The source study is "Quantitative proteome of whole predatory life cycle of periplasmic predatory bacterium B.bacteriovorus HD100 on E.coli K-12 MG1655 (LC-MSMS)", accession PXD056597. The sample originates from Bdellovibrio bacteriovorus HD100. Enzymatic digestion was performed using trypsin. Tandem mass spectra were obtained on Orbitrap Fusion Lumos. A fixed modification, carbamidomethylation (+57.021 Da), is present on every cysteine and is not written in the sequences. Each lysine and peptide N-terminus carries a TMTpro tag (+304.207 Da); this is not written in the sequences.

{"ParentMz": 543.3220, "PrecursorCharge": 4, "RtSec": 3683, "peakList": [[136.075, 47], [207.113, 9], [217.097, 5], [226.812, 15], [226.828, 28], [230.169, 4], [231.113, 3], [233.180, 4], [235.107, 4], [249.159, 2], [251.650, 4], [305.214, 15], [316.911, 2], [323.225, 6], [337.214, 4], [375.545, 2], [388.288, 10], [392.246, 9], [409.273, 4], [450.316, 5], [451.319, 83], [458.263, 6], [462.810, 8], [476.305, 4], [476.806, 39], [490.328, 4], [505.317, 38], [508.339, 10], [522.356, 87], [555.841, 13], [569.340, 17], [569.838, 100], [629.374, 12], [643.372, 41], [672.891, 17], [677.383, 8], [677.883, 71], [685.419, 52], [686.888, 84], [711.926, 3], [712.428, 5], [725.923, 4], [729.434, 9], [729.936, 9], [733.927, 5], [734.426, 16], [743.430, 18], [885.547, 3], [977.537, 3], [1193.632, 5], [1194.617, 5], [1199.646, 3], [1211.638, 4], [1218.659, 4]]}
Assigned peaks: 451.32 y1; 522.36 y2; 685.42 y3; 1218.66 y8; 392.25 b1; 476.81 b3²⁺; 505.32 b4²⁺; 569.84 b5²⁺; 643.37 b6²⁺; 686.89 b7²⁺; 743.43 b8²⁺; 677.88 b7-H2O²⁺; 734.43 b8-H2O²⁺; 207.11 int. FS-CO; 217.10 int. FS-H2O; 235.11 int. FS; 490.33 int. KG; 136.08 imm(Y); 305.21 intact tag
Rank 1: SQKGEFSIYAK
Estimated confidence: 99%
Mods: only the fixed ones; Calculated monoisotopic mass: 2169.2615 Da; Mass error: -1.2 ppm; Matched intensity: 75%; Bond coverage: 9 of 10; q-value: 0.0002; Taxon: Bdellovibrio bacteriovorus; Order taken from the database: Q2-K3